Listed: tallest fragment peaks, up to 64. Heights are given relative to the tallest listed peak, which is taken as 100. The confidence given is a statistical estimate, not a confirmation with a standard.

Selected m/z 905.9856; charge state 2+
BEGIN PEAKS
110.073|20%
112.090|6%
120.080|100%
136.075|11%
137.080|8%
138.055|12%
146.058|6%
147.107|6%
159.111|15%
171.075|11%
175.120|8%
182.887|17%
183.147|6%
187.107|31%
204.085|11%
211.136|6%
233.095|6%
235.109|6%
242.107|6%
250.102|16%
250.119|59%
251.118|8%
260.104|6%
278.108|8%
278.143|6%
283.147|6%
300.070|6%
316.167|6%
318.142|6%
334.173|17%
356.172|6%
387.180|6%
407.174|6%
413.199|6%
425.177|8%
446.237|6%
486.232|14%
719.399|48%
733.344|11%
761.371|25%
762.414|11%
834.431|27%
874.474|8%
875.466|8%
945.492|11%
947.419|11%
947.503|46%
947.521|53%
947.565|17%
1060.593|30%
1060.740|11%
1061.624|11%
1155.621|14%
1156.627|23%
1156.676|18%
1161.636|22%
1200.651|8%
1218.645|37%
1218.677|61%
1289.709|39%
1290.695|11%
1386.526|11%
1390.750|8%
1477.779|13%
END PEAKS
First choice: SVFSTAGTIIDSGTVISR (secure)
Mods: none | Formula: C78H131N21O28 | Order not shown by the fragments: S1-V2, S12-S17
Assigned peaks: {"immonium F": 120.080, "a2": 159.111, "y1": 175.120, "b2": 187.107, "int(FS)": 235.109, "b3-H2O": 316.167, "b3": 334.173, "y7": 719.399, "b8-H2O": 733.344, "y8": 834.431, "y9": 947.521, "y10": 1060.593, "y11": 1161.636, "y12-H2O": 1200.651, "y12": 1218.677, "y13": 1289.709, "y13 iso1": 1290.695, "y14": 1390.750, "y15": 1477.779}

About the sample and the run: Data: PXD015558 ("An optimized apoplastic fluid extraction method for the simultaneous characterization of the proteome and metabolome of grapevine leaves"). Source species: Vitis vinifera. The sample: material: leaf apoplastic fluid; extract: apoplastic proteins, methanol/ammonium acetate precipitated, in-gel trypsin digest. Enzymatic digestion was performed using trypsin. Measurements were performed with TripleTOF 6600 as the instrument.